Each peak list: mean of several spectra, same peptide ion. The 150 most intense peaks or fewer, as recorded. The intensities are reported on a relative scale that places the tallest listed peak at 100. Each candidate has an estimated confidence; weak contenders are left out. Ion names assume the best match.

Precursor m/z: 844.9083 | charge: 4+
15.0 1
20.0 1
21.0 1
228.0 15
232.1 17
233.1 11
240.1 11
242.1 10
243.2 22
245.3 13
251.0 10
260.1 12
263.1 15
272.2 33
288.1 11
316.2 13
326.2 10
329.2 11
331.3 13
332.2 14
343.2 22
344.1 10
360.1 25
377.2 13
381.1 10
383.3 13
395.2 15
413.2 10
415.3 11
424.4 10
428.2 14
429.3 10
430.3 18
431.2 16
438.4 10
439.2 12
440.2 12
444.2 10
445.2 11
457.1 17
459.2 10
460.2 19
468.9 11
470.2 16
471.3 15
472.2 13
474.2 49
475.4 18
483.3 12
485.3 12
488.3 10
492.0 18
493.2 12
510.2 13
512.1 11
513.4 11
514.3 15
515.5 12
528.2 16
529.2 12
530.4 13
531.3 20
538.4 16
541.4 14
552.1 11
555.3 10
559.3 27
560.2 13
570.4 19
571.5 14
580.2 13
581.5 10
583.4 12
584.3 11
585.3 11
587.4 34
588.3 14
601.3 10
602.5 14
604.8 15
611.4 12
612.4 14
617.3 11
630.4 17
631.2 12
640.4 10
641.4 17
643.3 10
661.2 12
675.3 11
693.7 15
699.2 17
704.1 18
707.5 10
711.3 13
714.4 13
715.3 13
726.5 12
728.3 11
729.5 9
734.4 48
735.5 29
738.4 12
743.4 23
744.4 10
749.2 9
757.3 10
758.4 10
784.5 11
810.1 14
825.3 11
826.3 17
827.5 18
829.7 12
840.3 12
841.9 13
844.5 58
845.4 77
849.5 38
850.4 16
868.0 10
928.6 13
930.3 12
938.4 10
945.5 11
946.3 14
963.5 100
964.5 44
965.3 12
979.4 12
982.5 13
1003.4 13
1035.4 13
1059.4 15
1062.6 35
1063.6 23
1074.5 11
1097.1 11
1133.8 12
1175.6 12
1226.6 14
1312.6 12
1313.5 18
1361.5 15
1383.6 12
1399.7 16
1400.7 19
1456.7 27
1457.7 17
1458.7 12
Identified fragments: 232.1 y(2) +GR, 360.1 y(3) +Q, 474.2 y(4) +N, 587.4 y(5) +L, 734.4 y(6) +F, 849.5 y(7) +D, 963.5 y(8) +N, 1062.6 y(9) +V, 1312.6 y(11) +SY, 1399.7 y(12) +S, 1456.7 y(13) +G, 272.2 b(3) +AEA, 460.2 b(5) +MG, 559.3 b(6) +V, 630.4 b(7) +A, 743.4 b(8) +L, 945.5 b(10) +SD, 343.2 y(3)-NH3, 1383.6 b(14)-H2O, 475.4 y(4) iso1, 560.2 b(6) iso1, 588.3 y(5) iso1, 735.5 y(6) iso1, 744.4 b(8) iso1, 850.4 y(7) iso1, 964.5 y(8) iso1, 1063.6 y(9) iso1, 1457.7 y(13) iso1
Best match: AEAMGVALSDINQTISTAFGSSYVNDFLNQGR (0.99)
Modifications: none; Molecular formula: C145H226N40O51S; Calculated monoisotopic mass: 3375.6041 Da; Share of listed intensity explained: 32%; From protein: Multidrug resistance protein MdtF (mdtF, P37637); Residues the ladder does not order: A1-A3, M4-G5, S9-D10, I11-F19, S22-Y23, G31-R32

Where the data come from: This sample is of Escherichia coli origin. Frag. method: HCD. MS2 resolution: low (0.5 m/z tolerance).